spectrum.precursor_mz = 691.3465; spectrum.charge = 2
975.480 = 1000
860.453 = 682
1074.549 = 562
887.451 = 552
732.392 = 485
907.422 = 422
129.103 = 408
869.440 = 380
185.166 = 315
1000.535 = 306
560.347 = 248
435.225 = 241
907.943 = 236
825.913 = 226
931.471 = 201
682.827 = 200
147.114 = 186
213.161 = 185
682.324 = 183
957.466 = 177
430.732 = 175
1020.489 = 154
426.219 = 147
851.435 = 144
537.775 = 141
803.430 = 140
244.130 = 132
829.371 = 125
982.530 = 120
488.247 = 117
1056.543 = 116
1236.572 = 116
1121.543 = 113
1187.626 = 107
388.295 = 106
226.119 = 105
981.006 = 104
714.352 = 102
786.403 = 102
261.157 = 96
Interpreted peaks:
147.11 y(1) +K
261.16 y(2) +N
1020.49 b(8)
1121.54 b(9) +T
129.10 y(1)-H2O
244.13 y(2)-NH3
682.32 prec-H2O²⁺
682.83 prec-NH3²⁺
Matches:
  RPMTYEELTNK	0.90
PTMs: none | Elemental formula: C59H96N16O20S | Theoretical neutral mass: 1380.6708 Da | Precursor error: +5.6 ppm | Matched intensity: 15% | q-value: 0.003 | From protein: Polysaccharide biosynthesis protein (C3Y92_18940, A0A4P6HPH4) | Stretches of unproven order: R1-L8

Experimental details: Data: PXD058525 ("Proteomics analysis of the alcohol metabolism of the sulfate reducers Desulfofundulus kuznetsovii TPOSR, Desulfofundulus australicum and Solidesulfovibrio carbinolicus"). Conditions of this sample: material: cells; genotype: wild type; treatment: electron donor: ethanol; dose: 20 mM; medium: sulfate basal medium with cobalt and vitamin B12; time: mid-exponential phase. enzyme=trypsin. The instrument was Orbitrap Exploris 480, and the fragmentation method was HCD.